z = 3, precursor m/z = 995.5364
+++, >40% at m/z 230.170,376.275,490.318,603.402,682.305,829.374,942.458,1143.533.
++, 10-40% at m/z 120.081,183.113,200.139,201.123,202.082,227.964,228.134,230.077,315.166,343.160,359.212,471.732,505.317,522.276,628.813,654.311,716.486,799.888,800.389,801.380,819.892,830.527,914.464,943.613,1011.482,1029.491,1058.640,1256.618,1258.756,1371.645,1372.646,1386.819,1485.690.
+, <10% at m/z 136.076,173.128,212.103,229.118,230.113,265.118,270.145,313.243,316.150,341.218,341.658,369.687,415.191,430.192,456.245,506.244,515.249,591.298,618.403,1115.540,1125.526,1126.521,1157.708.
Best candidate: [TMT6plex]-EYC[Carbamidomethyl]FLSNIDNLGATVDLNILNK[TMT6plex] (prob. 0.99)
Theoretical neutral mass: 2983.5731 Da; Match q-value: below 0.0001
Explained peaks:
- b4, 829.374
- y3, 603.402
- tag ion, 230.170
- b5, 942.458
- y2, 490.318
- y1, 376.275
- b3, 682.305
- b7, 1143.533
- Imm-F, 120.081
- b6, 1029.491
- y5, 830.527
- y7, 1058.640
- int NID, 343.160
- y4, 716.486
- a4, 801.380
- int NI, 228.134
- b2, 522.276
- int SN, 202.082
- b9 iso1, 1372.646
- b9, 1371.645
- int NI-CO, 200.139
- b8, 1256.618
- b6-H2O, 1011.482
- y6, 943.613
- b1, 359.212
- b10, 1485.690
- int LS, 201.123
- a5, 914.464
- int LSN, 315.166
- y11, 1386.819
- y9, 1258.756
- int DN, 230.077
- a3, 654.311
- int LS-H2O, 183.113
- int LS-CO, 173.128
- int ID, 229.118
- b7-H2O iso1, 1126.521
- int SNID, 430.192
- b7-H2O, 1125.526
- int GAT, 230.113
- int TVD, 316.150
- y8, 1157.708
- int LNI, 341.218
- int IDNL, 456.245
- Imm-Y, 136.076
- a7, 1115.540
- int GAT-H2O, 212.103

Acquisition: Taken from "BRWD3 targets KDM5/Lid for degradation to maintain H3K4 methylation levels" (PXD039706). Taxon: Drosophila melanogaster. Recorded for this sample: material: embryos; time: 18-24 h after egg laying; extract: anti-HA immunoprecipitation; mixed conditions: BRWD3-HA IP and Oregon-R control IP, 3 replicates each. Proteins were subjected to digestion with trypsin. Run on Orbitrap Fusion, fragmented with HCD.